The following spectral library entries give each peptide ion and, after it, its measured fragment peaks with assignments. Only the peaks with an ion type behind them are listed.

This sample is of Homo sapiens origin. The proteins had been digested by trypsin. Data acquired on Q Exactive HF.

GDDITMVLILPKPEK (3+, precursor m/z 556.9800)
```
129.1021/0.23 (y1-H2O)
145.0603/0.10 (a2)
147.1124/0.08 (y1)
173.0554/0.62 (b2)
270.0712/0.07 (b3-H2O)
288.0822/0.75 (b3)
312.1539/0.09 (internal DIT-H2O)
330.1642/0.08 (internal DIT)
332.1628/0.51 (internal TMV)
344.2003/0.10 (internal MVL)
373.2072/0.88 (y3)
445.2457/0.23 (internal ITMV)
452.2499/0.07 (internal PKPE)
518.8386/0.07 (y9^2+)
598.3545/1.00 (y5)
711.4383/0.54 (y6)
824.5230/0.56 (y7)
937.6058/0.48 (y8)
1036.6718/0.26 (y9)
```
P(correct): 99%

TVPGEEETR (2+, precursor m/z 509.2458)
```
155.0814/0.07 (internal PG)
173.1285/0.74 (a2)
175.1186/0.07 (y1)
201.1231/0.19 (b2)
276.1664/0.19 (y2)
409.1878/1.00 (y7^2+)
534.2520/0.08 (y4)
663.2945/0.15 (y5)
720.3150/0.68 (y6)
817.3686/0.70 (y7)
```
P(correct): 99%

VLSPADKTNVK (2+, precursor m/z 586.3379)
```
129.1025/0.17 (y1-H2O)
130.0866/0.11 (y1-NH3)
141.1026/0.06 (internal PA-CO)
147.1128/0.23 (y1)
157.0973/0.13 (internal SP-CO)
169.0977/0.02 (internal PA)
173.1289/0.02 (internal LS-CO)
185.0923/0.13 (internal SP)
185.1649/1.00 (a2)
201.1237/0.11 (internal LS)
213.1597/0.79 (b2)
238.1188/0.05 (internal SPA-H2O)
246.1817/0.05 (y2)
256.1299/0.05 (internal SPA)
282.1821/0.06 (b3-H2O)
284.1248/0.07 (internal PAD)
300.1920/0.17 (b3)
315.1671/0.02 (internal ADK)
360.2250/0.05 (y3)
371.1565/0.04 (internal SPAD)
388.2195/0.07 (y7^2+)
412.2202/0.05 (internal PADK)
427.7415/0.07 (y8-H2O^2+)
428.2339/0.02 (y8-NH3^2+)
436.7456/0.96 (y8^2+)
461.2707/0.13 (y4)
471.2560/0.20 (y9-H2O^2+)
480.2616/0.81 (y9^2+)
513.2678/0.03 (internal PADKT)
527.8002/0.02 (y10-H2O^2+)
536.8029/0.10 (y10^2+)
577.3327/0.05 (p-H2O^2+)
589.3680/0.18 (y5)
627.3120/0.02 (internal PADKTN)
704.3937/0.26 (y6)
775.4322/0.25 (y7)
854.4713/0.02 (y8-H2O)
855.4587/0.03 (y8-NH3)
872.4836/0.63 (y8)
926.5007/0.02 (b9)
941.5084/0.05 (y9-H2O)
942.4944/0.02 (y9-NH3)
959.5150/0.60 (y9)
1072.5989/0.05 (y10)
```
P(correct): 99%

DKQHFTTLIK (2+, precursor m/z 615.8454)
```
101.0714/0.15 (imm(Q))
110.0716/0.07 (imm(H))
129.1023/1.00 (y1-H2O)
130.0864/0.48 (y1-NH3)
147.1127/0.76 (y1)
187.1440/0.03 (internal TL-CO)
215.1395/0.03 (internal TL)
226.1184/0.22 (b2-H2O)
244.1292/0.23 (b2)
257.1606/0.11 (internal KQ)
260.1966/0.25 (y2)
285.1347/0.03 (internal HF)
354.1774/0.08 (b3-H2O)
372.1884/0.15 (b3)
420.7045/0.03 (b7-H2O^2+)
430.2567/0.03 (y7^2+)
477.2450/0.05 (b8-H2O^2+)
481.2499/0.03 (a4)
485.2795/0.15 (y8-H2O^2+)
485.7753/0.10 (y8-NH3^2+)
486.2502/0.08 (b8^2+)
509.2472/0.09 (b4)
558.3320/0.12 (y9^2+)
575.3753/0.13 (y5)
607.3353/0.10 (p-NH3^2+)
656.3188/0.03 (b5)
722.4426/0.18 (y6)
757.3634/0.03 (b6)
840.3976/0.04 (b7-H2O)
858.4107/0.04 (b7)
859.5025/0.34 (y7)
943.4982/0.07 (a8)
953.4809/0.11 (b8-H2O)
969.5486/0.03 (y8-H2O)
970.5331/0.07 (y8-NH3)
971.4921/0.20 (b8)
987.5576/0.10 (y8)
1084.5760/0.08 (b9)
```
P(correct): 99%